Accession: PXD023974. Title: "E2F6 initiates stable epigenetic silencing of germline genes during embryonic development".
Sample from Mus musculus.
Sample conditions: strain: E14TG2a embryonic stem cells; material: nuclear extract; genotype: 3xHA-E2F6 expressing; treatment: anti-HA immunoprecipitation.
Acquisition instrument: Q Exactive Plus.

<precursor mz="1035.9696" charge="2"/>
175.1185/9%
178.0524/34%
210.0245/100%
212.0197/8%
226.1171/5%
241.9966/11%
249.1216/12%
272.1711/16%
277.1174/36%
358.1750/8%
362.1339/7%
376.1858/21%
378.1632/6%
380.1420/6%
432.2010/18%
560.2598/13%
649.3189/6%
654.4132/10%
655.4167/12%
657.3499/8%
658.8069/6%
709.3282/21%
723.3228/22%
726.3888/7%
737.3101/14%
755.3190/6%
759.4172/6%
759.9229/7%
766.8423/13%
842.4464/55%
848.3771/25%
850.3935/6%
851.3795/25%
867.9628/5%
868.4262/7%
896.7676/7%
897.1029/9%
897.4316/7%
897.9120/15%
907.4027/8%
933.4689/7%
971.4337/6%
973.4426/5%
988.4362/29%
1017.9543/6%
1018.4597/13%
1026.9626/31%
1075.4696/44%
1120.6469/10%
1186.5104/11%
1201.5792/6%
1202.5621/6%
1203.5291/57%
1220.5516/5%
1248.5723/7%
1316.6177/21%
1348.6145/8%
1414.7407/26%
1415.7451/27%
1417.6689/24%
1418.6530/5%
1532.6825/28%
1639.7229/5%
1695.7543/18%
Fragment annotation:
* 1203.5291 = y9
* 1075.4696 = y8
* 277.1174 = b2
* 1026.9626 = prec-H2O²⁺
* 988.4362 = y7
* 1532.6825 = y12
* 848.3771 = y13²⁺
* 851.3795 = y6
* 1417.6689 = y11
* 723.3228 = y5
* 376.1858 = b3
* 709.3282 = y11²⁺
* 1316.6177 = y10
* 432.2010 = y3
* 1695.7543 = y13
* 272.1711 = y2
* 897.9120 = y14²⁺
* 737.3101 = b6-H2O
* 560.2598 = y4
* 766.8423 = y12²⁺
* 249.1216 = a2
* 1186.5104 = y9-NH3
* 175.1185 = y1
* 1348.6145 = b11
* 358.1750 = b3-H2O
* 362.1339 = internal-YDT-H2O
* 378.1632 = internal-VYD
* 755.3190 = b6
* 380.1420 = internal-YDT
* 850.3935 = b7-H2O
* 658.8069 = y10²⁺
* 1418.6530 = y11+i
* 1220.5516 = b10
* 1639.7229 = b13
Peptide call: EFVYDTIQSHQYQC(+57.02)PR
Confidence: high, 99%
Monoisotopic mass: 2069.9265 Da
Error: -0.9 ppm
Protein: TNF receptor-associated factor 4 (Traf4, Q61382)
Precursor neutral mass: 2069.925 Da